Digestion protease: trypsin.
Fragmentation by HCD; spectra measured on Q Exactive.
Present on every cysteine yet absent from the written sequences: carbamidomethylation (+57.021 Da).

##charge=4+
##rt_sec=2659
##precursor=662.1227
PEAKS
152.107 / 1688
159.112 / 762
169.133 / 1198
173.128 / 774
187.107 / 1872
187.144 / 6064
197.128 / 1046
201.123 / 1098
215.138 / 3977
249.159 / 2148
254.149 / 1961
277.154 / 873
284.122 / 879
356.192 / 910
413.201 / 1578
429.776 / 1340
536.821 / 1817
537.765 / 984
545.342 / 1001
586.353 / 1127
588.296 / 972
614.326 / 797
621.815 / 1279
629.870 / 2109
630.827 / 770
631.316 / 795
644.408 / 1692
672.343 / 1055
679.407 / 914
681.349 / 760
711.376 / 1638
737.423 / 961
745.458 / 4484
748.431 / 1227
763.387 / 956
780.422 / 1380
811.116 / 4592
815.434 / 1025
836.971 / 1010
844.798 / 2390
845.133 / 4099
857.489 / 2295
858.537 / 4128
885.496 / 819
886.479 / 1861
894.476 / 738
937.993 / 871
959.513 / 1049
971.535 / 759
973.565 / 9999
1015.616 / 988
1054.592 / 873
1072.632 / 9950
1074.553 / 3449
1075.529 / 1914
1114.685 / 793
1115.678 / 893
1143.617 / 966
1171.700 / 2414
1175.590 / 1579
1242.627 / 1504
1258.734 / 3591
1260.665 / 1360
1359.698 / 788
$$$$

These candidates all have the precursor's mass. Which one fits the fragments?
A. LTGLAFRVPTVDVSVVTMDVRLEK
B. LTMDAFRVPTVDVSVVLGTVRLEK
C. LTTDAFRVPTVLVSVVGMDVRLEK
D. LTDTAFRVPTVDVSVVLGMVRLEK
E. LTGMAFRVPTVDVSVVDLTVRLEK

The answer is E. Matched b and y ions stand at 6 for A, 7 for B, 6 for C, 6 for D and 20 for E.

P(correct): 0.99
Fragment annotation: 159.11 [internal-VS-CO], 173.13 [internal-TV-CO], 187.11 [internal-VS], 187.14 [a2], 197.13 [b2-H2O], 201.12 [internal-TV], 215.14 [b2], 249.16 [y6^3+], 254.15 [b3-H2O], 413.20 [internal-PTVD], 429.78 [y7^2+], 536.82 [y9^2+], 545.34 [y4], 586.35 [y10^2+], 629.87 [y11^2+], 644.41 [y5], 679.41 [y12^2+], 745.46 [y6], 748.43 [y20^3+], 811.12 [y22^3+], 844.80 [y23^3+], 845.13 [y23^3+ M+1], 858.54 [y7], 885.50 [y16^2+], 894.48 [b17^2+], 973.57 [y8], 1072.63 [y9], 1171.70 [y10], 1258.73 [y11]